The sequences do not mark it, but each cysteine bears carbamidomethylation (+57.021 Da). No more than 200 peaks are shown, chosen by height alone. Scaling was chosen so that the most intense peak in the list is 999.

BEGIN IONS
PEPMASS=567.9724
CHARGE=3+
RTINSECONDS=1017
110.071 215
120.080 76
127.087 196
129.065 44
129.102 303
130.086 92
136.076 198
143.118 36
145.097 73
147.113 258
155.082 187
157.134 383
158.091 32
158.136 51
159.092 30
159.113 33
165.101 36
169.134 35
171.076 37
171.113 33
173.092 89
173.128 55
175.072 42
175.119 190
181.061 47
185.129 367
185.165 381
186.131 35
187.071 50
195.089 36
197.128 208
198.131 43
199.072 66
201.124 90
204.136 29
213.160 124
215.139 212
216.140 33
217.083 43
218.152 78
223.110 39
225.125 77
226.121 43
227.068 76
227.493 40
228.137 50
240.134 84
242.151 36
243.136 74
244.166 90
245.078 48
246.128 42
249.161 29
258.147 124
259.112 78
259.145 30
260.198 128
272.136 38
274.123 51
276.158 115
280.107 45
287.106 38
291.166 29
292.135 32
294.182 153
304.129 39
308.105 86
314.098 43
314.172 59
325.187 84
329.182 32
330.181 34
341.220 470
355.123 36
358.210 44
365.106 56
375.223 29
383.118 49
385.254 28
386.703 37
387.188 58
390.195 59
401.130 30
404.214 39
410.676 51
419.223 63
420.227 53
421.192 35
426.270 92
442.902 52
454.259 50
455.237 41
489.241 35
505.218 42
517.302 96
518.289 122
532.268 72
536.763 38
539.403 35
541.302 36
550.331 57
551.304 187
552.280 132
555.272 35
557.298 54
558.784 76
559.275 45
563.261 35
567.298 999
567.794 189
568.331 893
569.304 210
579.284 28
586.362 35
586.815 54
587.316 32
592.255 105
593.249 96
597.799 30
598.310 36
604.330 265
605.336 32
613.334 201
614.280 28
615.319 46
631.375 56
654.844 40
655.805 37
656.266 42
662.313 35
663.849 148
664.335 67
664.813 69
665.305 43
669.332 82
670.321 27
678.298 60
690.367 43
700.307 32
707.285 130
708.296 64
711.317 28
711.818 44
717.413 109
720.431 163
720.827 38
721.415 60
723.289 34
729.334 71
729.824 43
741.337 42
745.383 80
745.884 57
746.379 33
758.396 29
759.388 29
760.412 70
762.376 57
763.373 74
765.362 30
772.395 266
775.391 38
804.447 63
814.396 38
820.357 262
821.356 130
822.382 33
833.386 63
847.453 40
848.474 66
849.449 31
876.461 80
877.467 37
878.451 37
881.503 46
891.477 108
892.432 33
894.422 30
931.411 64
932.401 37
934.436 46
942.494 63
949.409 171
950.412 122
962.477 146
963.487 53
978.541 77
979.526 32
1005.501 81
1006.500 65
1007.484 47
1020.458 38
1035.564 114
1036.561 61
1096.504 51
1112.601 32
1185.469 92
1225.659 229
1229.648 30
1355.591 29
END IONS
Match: VIYPGHGPVIHNAEAK [confident, 99%]
Modified residues: none
Theoretical neutral mass: 1700.8998 Da
Source protein: Endoribonuclease LACTB2 (LACTB2, Q1LZ83)
Measured neutral mass: 1700.895 Da
Assigned peaks: imm(H) = 110.07, y1-H2O = 129.10, y1-NH3 = 130.09, imm(Y) = 136.08, y1 = 147.11, a2 = 185.17, y2-NH3 = 201.12, b2 = 213.16, y2 = 218.15, y3-H2O = 329.18, b3-H2O = 358.21, y13^3 = 442.90, b10^2 = 517.30, y10^2 = 518.29, y5 = 532.27, y11^2 = 586.82, y11^2+i = 587.32, y12^2 = 615.32, y13-H2O^2 = 654.84, y13^2 = 663.85, y6 = 669.33, y14^2 = 745.38, y14^2+i = 745.88, y14^2+2i = 746.38, y8 = 881.50, y9 = 978.54, y10 = 1035.56, y10+i = 1036.56, y12 = 1229.65
Likely co-fragmented peptide: IAEPCVCER/2 at m/z 567.26, with y1 = 175.12, b2 = 185.13, b3 = 314.17, y4 = 563.26, b6 = 670.32, y5 = 723.29

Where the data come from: Species sampled: Bos taurus. The study follows how the rumen epithelium of dairy calves changes in protein make-up from birth to after weaning. Male Holstein calves were sampled at day 0, 30, 60 and 90 of age, five per age. Their rumen epithelium was profiled by label-free shotgun proteomics. Sample details: strain: Holstein; material: rumen epithelium. The proteins underwent trypsin digestion. The instrument in this experiment was Q Exactive HF; ions were fragmented by HCD.